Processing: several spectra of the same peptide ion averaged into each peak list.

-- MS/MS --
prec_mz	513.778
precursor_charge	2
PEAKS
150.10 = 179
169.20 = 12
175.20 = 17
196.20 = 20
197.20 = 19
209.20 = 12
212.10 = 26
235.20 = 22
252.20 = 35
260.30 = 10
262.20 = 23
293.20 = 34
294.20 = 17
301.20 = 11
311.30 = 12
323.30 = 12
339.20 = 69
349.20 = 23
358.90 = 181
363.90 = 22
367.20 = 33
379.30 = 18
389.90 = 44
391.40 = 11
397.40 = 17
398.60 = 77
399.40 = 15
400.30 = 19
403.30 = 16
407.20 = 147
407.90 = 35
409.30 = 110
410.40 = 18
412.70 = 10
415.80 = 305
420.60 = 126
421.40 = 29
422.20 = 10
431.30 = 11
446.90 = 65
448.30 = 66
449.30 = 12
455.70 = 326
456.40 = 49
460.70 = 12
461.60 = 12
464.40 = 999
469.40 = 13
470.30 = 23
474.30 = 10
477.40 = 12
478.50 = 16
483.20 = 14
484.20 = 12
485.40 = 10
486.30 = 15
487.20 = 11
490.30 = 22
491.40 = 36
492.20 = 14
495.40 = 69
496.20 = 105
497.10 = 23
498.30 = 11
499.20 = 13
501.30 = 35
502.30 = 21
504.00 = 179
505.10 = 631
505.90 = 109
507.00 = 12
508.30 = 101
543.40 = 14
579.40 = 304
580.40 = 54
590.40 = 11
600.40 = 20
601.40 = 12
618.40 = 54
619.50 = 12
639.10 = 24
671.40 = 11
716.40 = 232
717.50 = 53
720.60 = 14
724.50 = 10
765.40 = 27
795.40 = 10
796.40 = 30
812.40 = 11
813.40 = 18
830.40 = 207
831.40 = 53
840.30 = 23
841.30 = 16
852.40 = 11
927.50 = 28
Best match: VPNHAVFSR
Confidence in the match: very high
Other contenders: nothing close
Modifications: none
Share of listed intensity explained: 58%
Fragment assignments:
| m/z | ion |
|---|---|
| 262.20 | y2 |
| 293.20 | b3-H2O |
| 358.90 | y6++ |
| 409.30 | y3 |
| 410.40 | y3 iso1 |
| 415.80 | y7++ |
| 448.30 | b4 |
| 449.30 | b4 iso1 |
| 464.40 | y8++ |
| 490.30 | y4-H2O |
| 501.30 | b5-H2O |
| 505.10 | parent-H2O++ |
| 508.30 | y4 |
| 579.40 | y5 |
| 580.40 | y5 iso1 |
| 618.40 | b6 |
| 619.50 | b6 iso1 |
| 716.40 | y6 |
| 717.50 | y6 iso1 |
| 765.40 | b7 |
| 830.40 | y7 |
| 831.40 | y7 iso1 |
| 927.50 | y8 |

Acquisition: Organism(s): Rattus norvegicus. Which fragmentation method? CID. MS2 resolution: low (0.5 m/z tolerance).